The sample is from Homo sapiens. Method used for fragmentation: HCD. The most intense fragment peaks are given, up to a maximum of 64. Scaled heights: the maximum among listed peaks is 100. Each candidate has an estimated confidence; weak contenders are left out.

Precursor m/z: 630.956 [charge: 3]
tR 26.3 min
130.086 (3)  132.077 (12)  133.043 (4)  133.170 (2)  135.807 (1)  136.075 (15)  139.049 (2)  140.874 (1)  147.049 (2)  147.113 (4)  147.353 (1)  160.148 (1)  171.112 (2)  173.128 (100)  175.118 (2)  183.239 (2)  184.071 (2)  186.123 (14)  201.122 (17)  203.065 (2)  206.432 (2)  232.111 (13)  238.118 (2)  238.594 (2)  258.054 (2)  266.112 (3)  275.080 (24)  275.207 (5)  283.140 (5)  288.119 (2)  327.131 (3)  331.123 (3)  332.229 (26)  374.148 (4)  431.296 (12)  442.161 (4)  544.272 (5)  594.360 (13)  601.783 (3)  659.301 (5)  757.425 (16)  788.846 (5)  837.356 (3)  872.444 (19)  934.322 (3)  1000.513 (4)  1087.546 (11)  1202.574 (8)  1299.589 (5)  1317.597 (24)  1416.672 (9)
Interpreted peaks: y1-NH3 = 130.086 | C(cam) immonium = 133.043 | Y immonium = 136.075 | y1 = 147.113 | a2 = 173.128 | internal GK = 186.123 | b2 = 201.122 | internal DS = 203.065 | internal NC[Carbamidomethyl] = 275.080 | y2 = 275.207 | internal YY = 327.131 | internal DSQ = 331.123 | y3 = 332.229 | internal NC[Carbamidomethyl]V = 374.148 | y4 = 431.296 | internal DYY = 442.161 | y9²⁺ = 544.272 | y5 = 594.360 | y10²⁺ = 601.783 | y11²⁺ = 659.301 | y6 = 757.425 | y13²⁺ = 788.846 | y14-NH3²⁺ = 837.356 | y7 = 872.444 | y8 = 1000.513 | y9 = 1087.546 | y10 = 1202.574 | y11-H2O = 1299.589 | y11 = 1317.597 | y12 = 1416.672
Matches:
  SLNC[Carbamidomethyl]VDDSQDYYVGKK: confident, 99%
Chemical formula: C80H123N21O30S
Calculated mass: 1889.8465 Da
Cleavages seen: 14 of 15
Protein's organism: Homo sapiens
Precursor neutral mass: 1889.846 Da
Order not fixed by the main ion series: S1-L2